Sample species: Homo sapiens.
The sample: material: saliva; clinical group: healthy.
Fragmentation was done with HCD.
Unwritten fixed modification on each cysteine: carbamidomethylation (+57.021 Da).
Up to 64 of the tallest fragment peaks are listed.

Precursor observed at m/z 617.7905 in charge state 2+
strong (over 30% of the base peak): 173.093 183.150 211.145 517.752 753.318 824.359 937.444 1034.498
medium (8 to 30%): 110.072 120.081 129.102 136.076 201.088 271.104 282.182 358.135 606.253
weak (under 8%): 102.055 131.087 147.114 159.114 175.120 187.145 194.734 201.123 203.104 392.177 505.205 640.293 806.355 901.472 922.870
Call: AEPLAFTFSHD
Match confidence: 0.99
PTMs: none
Chemical formula: C57H79N13O18
Error: -0.1 ppm
Intensity explained: 87%
Measured neutral mass: 1233.566 Da
Stretches of unproven order: A1-E2, H10-D11
Annotated peaks:
102.055: imm(E)
110.072: imm(H)
120.081: imm(F)
173.093: a2
183.150: int(PL-CO)
201.088: b2
211.145: int(PL)
271.104: y2
282.182: int(PLA)
358.135: y3
505.205: y4
517.752: y9^2
606.253: y5
753.318: y6
806.355: y7-H2O
824.359: y7
937.444: y8
1034.498: y9